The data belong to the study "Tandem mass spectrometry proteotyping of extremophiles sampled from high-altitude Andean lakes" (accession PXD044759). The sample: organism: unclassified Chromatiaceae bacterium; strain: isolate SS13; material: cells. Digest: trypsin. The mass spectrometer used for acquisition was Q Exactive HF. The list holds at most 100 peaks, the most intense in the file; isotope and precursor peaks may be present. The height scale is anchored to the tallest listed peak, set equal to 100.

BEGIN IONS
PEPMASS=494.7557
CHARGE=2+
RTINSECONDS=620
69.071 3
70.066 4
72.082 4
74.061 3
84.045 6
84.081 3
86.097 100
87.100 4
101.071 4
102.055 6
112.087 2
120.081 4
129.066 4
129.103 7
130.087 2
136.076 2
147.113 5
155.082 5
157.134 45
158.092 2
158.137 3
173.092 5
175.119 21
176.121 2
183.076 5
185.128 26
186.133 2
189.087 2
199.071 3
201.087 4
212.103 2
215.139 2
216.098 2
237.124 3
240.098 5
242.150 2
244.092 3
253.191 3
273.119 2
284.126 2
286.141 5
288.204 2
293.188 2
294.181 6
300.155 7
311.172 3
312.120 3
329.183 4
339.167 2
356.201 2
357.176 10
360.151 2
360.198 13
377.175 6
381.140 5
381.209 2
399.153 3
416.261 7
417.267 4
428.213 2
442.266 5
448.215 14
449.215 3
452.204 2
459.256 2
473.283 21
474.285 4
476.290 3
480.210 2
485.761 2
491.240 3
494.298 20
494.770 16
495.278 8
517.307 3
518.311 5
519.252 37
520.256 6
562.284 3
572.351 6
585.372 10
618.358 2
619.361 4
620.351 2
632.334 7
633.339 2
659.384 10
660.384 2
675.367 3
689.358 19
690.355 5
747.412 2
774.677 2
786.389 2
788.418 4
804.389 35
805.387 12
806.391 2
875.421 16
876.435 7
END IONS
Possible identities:
1. IADGLAASDR (99%)
Mods: none | Theoretical neutral mass: 987.4985 Da | Mass error: -1.7 ppm | Intensity explained: 57% | Backbone bonds with an ion: 8 of 9 | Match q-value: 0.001 | Measured neutral mass: 987.497 Da | Order not shown by the fragments: S8-D9
Ions assigned: 175.119 y1, 377.175 y3, 448.215 y4, 519.252 y5, 632.334 y6, 689.358 y7, 804.389 y8, 875.421 y9, 185.128 b2, 300.155 b3, 357.176 b4, 158.092 y1-17, 273.119 y2-17, 360.151 y3-17, 339.167 b4-18, 157.134 a2, 329.183 a4, 242.150 GLA internal, 244.092 ADG internal, 286.141 DGL internal, 86.097 immonium L/I, 112.087 immonium R-17, 87.100 immonium L/I iso1, 158.137 a2 iso1, 176.121 y1 iso1, 186.133 b2 iso1, 449.215 y4 iso1, 520.256 y5 iso1, 633.339 y6 iso1, 690.355 y7 iso1, 805.387 y8 iso1, 806.391 y8 iso2